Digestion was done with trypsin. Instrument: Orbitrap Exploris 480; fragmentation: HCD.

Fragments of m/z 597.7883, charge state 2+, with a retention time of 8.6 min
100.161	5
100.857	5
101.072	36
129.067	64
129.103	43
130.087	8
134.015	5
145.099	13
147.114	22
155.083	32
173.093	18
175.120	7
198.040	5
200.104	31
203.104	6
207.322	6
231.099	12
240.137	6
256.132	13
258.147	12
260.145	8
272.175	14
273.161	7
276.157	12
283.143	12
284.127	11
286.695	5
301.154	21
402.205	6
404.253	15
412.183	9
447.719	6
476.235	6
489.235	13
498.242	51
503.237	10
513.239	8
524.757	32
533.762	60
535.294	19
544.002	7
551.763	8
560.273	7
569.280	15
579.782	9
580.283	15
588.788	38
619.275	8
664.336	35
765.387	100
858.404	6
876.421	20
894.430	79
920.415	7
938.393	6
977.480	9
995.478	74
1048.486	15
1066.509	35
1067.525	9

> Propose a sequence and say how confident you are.
1. GAATETEMKEK, almost certain

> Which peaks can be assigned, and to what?
101.072 [a2]; 129.067 [b2]; 129.103 [y1-H2O]; 130.087 [y1-NH3]; 145.099 [AT-CO internal]; 147.114 [y1]; 155.083 [AT-H2O internal]; 173.093 [AT internal]; 200.104 [b3]; 203.104 [TE-CO internal]; 231.099 [TE internal]; 258.147 [y2-H2O]; 260.145 [MK internal]; 276.157 [y2]; 283.143 [b4-H2O]; 301.154 [b4]; 404.253 [y3]; 412.183 [b5-H2O]; 447.719 [y7²⁺]; 489.235 [y8-H2O²⁺]; 498.242 [y8²⁺]; 513.239 [b6-H2O]; 524.757 [y9-H2O²⁺]; 533.762 [y9²⁺]; 535.294 [y4]; 560.273 [y10-H2O²⁺]; 569.280 [y10²⁺]; 588.788 [precursor-H2O²⁺]; 664.336 [y5]; 765.387 [y6]; 876.421 [y7-H2O]; 894.430 [y7]; 995.478 [y8]; 1066.509 [y9]